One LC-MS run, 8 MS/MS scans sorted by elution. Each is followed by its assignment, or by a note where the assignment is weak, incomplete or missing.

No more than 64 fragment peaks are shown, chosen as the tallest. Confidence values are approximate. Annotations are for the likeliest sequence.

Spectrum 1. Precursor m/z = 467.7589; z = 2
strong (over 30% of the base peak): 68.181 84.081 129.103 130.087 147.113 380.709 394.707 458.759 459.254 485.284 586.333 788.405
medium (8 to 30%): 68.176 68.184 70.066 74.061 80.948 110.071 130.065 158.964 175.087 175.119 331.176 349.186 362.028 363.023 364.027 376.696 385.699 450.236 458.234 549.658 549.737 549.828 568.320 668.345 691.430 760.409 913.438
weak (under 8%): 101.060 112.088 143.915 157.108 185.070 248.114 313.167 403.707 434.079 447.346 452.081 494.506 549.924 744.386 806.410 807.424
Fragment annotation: 74.061: imm(T); 84.081: imm(K-NH3); 112.088: imm(R-NH3); 129.103: y1-H2O+; 130.087: y1-NH3+; 147.113: y1+; 331.176: y2-H2O+; 349.186: y2+; 385.699: b6-H2O++; 394.707: b6++; 450.236: y3+; 458.759: precursor-H2O++; 485.284: b4+; 568.320: b5-H2O+; 586.333: b5+; 760.409: a6+; 788.405: b6+
Leading candidate: RKAETW(+15.99)K (prob. 0.90)
Elemental formula: C41H67N13O12
Precursor mass error: +0.0 ppm
Matched intensity: 54%

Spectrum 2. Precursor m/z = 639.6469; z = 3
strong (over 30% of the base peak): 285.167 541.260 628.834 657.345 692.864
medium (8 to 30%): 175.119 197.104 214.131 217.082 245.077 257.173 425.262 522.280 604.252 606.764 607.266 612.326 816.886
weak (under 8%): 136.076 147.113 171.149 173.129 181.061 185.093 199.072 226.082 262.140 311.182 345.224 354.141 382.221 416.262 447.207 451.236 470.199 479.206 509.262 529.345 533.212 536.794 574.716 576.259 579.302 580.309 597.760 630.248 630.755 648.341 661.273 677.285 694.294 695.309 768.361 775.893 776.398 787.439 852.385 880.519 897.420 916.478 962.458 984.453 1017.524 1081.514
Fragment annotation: 175.119: y1+; 185.093: int PS; 197.104: b2-NH3+; 214.131: b2+; 257.173: a3+; 285.167: b3+; 345.224: y3+; 382.221: b4+; 416.262: y4+; 529.345: y5+; 533.212: b5+; 536.794: y9++; 576.259: a6+; 580.309: y10++; 604.252: b6+; 628.834: y11++; 648.341: y12-H2O++; 657.345: y12++; 661.273: b7+; 692.864: y13++; 768.361: y14++; 787.439: y7+; 816.886: y15++; 916.478: y8+
Leading candidate: GRAPC(+47.98)AGPSREEELAAVR (prob. 0.90)
Elemental formula: C76H129N27O29S
Precursor mass error: +1.0 ppm
Matched intensity: 62%

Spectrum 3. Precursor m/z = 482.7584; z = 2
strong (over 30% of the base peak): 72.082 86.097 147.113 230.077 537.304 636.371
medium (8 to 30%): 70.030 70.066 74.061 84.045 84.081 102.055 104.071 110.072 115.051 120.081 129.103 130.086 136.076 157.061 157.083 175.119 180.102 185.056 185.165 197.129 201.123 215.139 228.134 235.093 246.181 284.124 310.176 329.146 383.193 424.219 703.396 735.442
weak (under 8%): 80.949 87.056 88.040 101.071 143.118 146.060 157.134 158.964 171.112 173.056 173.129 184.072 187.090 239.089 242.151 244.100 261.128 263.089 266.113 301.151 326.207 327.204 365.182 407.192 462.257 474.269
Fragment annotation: 72.082: imm(V); 84.081: imm(K-NH3); 86.097: imm(L/I); 87.056: a1+; 129.103: y1-H2O+; 130.086: y1-NH3+; 136.076: imm(Y); 147.113: y1+; 228.134: int IN; 230.077: b2+; 301.151: a3+; 310.176: y2+; 327.204: int VIN; 329.146: b3+; 407.192: y3-NH3+; 424.219: y3+; 537.304: y4+; 636.371: y5+; 735.442: y6+
Leading candidate: NN(+0.98)VVINYK (prob. 0.65) / N(+0.98)NVVINYK (prob. 0.30)

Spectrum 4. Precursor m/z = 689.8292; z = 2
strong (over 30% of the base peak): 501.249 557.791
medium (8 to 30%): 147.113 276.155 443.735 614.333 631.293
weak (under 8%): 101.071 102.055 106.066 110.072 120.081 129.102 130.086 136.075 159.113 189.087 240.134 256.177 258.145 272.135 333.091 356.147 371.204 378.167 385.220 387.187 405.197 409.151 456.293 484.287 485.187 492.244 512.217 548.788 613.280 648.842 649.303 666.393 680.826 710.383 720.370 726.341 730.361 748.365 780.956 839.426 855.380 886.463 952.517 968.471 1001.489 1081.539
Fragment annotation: 102.055: imm(E); 129.102: y1-H2O+; 130.086: y1-NH3+; 147.113: y1+; 256.177: int RV; 258.145: y2-H2O+; 272.135: int DR; 276.155: y2+; 356.147: int PEE; 371.204: int DRV; 378.167: b3+; 385.220: int LDR; 387.187: y3-H2O+; 405.197: y3+; 443.735: y7++; 484.287: int LDRV; 485.187: int PEEE; 492.244: y8-H2O++; 501.249: y8++; 548.788: y9-H2O++; 557.791: y9++; 613.280: y5-H2O+; 614.333: y10++; 631.293: y5+; 649.303: b5+; 680.826: precursor-H2O++; 720.370: a6+; 730.361: y6+; 748.365: b6+; 886.463: y7+; 1001.489: y8+
Leading candidate: C(+47.98)LLDRVPEEEK (prob. 0.90)
Elemental formula: C56H95N15O23S
Precursor mass error: -0.5 ppm
Matched intensity: 87%

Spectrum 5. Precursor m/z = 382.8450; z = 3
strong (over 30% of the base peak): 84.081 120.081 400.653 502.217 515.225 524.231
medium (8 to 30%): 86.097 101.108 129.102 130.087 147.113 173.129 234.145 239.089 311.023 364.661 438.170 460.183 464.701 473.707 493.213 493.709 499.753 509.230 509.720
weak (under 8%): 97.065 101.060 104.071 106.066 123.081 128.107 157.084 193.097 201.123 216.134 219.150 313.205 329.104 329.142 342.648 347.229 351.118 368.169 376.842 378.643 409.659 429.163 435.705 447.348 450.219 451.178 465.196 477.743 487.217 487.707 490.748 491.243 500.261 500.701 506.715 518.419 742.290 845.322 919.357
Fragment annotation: 84.081: imm(K-NH3); 86.097: imm(L/I); 101.108: imm(K); 129.102: y1-H2O+; 130.087: y1-NH3+; 147.113: y1+; 173.129: a2+; 201.123: b2+; 216.134: y2-H2O+; 234.145: y2+; 347.229: y3+; 376.842: precursor-H2O+++; 464.701: y8-H2O++; 465.196: y8-NH3++; 473.707: y8++; 515.225: y9-H2O++; 524.231: y9++
Leading candidate: VTC(+45.99)VVVDISK with a calcium ion in place of two protons (+37.947 Da) (unlocalised) (prob. 0.90)

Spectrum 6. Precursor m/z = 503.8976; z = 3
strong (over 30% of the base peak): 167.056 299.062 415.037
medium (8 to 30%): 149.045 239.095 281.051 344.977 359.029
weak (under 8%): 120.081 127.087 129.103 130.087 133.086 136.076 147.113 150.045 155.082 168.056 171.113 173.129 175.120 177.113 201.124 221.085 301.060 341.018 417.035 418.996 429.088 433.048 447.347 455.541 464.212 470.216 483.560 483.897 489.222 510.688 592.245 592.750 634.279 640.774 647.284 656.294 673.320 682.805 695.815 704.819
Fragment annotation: 120.081: imm(F); 129.103: y1-H2O+; 130.087: y1-NH3+; 136.076: imm(Y); 147.113: y1+; 171.113: a2+; 470.216: y12+++; 647.284: y11-H2O++; 656.294: y11++; 673.320: y5+; 695.815: y12-H2O++; 704.819: y12++
Leading candidate: TPSSDVLVFDYTK, carrying a calcium ion in place of two protons (+37.947 Da) at an undetermined site (prob. 0.40) / other (prob. 0.60)

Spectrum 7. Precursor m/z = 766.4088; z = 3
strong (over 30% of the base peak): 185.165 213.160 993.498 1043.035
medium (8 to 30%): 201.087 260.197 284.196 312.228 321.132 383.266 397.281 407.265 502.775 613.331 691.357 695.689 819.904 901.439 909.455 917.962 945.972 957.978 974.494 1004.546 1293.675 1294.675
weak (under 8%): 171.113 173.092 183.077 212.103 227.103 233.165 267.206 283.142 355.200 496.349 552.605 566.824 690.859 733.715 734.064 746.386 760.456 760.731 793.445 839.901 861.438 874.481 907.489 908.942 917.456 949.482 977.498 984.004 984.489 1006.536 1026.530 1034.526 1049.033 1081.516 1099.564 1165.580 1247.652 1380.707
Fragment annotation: 171.113: int VA; 185.165: a2+; 212.103: int PN; 213.160: b2+; 227.103: int EP; 260.197: y2+; 284.196: int LVA; 312.228: b3+; 383.266: b4+; 397.281: int LVAL; 407.265: y3+; 496.349: b5+; 502.775: y9++; 566.824: y10++; 690.859: y12++; 691.357: y12++ iso1; 695.689: y18+++; 746.386: y13-H2O++; 760.731: precursor-NH3+++; 793.445: y7+; 819.904: y14++; 901.439: y15++; 907.489: y8+; 945.972: b17++; 957.978: y16++; 984.489: y17-H2O++; 993.498: y17++; 1004.546: y9+; 1034.526: y18-NH3++; 1043.035: y18++; 1099.564: y19++; 1165.580: b10+; 1293.675: b11+; 1294.675: b11+ iso1; 1380.707: y12+
Leading candidate: VLVALYEEPEKPNSALDFLK + a sodium ion in place of a proton (+21.982 Da) (site open) (prob. 0.90)

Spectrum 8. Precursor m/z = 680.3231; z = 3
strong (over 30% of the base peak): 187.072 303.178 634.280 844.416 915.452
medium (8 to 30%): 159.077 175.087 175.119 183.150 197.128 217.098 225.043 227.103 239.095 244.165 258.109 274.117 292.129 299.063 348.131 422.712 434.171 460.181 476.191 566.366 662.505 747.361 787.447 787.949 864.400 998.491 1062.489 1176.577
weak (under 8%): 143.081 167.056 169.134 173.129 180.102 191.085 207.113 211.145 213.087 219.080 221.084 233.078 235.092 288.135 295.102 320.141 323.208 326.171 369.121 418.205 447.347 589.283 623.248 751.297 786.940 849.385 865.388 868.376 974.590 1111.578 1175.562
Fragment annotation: 143.081: int AA; 159.077: a2+; 175.119: y1+; 183.150: int PL-CO; 187.072: b2+; 191.085: int M(+15.99)A-CO; 211.145: int PL; 219.080: int M(+15.99)A; 258.109: b3+; 274.117: int AW(+15.99); 292.129: int YQ; 303.178: y2+; 418.205: y3+; 422.712: y7++; 460.181: b4+; 623.248: b5+; 634.280: y5+; 747.361: y6+; 751.297: b6+; 844.416: y7+; 915.452: y8+; 998.491: y9-CH4SO+; 1062.489: y9+; 1111.578: y10-CH4SO+; 1175.562: y10+
Leading candidate: DAAW(+15.99)YQLLM(+15.99)APLSEDQR (prob. 0.90)
Elemental formula: C89H135N23O30S
Precursor mass error: +0.4 ppm
Matched intensity: 57%

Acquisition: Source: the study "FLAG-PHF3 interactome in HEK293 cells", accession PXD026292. Species: Homo sapiens. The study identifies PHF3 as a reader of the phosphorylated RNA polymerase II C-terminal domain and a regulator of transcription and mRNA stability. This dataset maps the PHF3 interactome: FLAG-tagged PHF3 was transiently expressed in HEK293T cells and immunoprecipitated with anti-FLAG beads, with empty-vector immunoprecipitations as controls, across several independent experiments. Digestion: trypsin. Fragment spectra were generated by HCD and measured on Q Exactive.